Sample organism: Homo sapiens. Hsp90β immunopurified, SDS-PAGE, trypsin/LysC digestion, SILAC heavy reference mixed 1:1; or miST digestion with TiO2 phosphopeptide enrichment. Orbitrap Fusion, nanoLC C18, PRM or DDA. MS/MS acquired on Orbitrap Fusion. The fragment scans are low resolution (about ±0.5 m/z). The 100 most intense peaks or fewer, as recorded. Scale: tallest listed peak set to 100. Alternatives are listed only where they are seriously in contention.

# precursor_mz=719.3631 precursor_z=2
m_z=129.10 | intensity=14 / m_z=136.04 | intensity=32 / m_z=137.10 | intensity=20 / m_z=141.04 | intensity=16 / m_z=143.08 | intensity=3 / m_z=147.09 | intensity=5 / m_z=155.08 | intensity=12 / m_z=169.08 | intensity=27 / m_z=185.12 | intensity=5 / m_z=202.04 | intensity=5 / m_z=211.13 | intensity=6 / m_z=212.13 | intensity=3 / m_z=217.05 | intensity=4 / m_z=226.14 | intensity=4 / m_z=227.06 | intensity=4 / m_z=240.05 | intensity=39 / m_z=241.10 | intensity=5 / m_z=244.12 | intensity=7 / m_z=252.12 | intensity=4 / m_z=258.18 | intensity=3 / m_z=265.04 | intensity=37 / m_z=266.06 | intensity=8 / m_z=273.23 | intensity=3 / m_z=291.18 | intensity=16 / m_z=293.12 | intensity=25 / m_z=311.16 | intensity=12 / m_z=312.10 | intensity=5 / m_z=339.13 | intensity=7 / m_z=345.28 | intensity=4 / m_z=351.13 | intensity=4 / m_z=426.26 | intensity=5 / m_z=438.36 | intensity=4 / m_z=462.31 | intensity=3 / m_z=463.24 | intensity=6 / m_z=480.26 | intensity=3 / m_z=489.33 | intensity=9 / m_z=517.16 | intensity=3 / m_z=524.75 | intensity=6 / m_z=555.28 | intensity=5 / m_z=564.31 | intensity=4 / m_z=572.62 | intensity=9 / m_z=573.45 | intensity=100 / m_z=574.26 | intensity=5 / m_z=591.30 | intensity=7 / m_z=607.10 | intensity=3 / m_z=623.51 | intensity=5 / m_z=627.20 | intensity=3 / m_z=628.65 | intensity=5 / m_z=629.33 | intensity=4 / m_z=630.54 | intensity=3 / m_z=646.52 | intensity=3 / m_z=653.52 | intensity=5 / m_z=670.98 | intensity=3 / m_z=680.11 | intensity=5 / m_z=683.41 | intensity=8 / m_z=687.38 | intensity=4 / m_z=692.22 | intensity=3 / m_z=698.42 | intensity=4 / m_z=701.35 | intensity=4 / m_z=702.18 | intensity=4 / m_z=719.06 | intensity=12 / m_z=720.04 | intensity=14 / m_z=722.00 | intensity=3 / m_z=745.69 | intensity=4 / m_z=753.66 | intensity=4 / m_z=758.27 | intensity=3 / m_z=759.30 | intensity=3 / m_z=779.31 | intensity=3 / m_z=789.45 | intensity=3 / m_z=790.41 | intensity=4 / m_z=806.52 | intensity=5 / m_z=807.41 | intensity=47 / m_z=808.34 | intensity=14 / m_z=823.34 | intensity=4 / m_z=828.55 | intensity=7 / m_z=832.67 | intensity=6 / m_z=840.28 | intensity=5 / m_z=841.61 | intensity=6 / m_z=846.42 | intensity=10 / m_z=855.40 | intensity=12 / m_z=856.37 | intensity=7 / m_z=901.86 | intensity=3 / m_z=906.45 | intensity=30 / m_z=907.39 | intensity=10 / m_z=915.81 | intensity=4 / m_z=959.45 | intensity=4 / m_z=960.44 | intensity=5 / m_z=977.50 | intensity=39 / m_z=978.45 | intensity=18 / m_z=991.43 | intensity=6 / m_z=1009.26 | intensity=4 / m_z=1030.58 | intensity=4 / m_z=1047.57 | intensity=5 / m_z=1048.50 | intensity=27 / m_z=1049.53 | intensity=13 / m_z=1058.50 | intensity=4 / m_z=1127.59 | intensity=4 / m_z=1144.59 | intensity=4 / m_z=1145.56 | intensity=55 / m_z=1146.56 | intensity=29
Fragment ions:
155.08: y1+
265.04: a2+
273.23: y2-H2O+
291.18: y2+
293.12: b2+
463.24: y4+
489.33: y9++
573.45: y11++
591.30: y5+
789.45: y7-H2O+
807.41: y7+
808.34: y7+ iso1
906.45: y8+
907.39: y8+ iso1
959.45: y9-H2O+
960.44: y9-NH3+
977.50: y9+
978.45: y9+ iso1
1030.58: y10-H2O+
1048.50: y10+
1049.53: y10+ iso1
1127.59: y11-H2O+
1145.56: y11+
1146.56: y11+ iso1
Shortlist:
1) YEPAAVSEQGDK[Label:13C(6)15N(2)]K[Label:13C(6)15N(2)]	0.99
Modified residues: a heavy SILAC label on K12 and a heavy SILAC label on K13
Monoisotopic mass: 1436.7118 Da
Precursor error: -0.1 ppm
Intensity explained: 51%
Bond coverage: 9 of 12
Organism: Homo sapiens
Order taken from the database: Y1-E2, S7-E8, G10-D11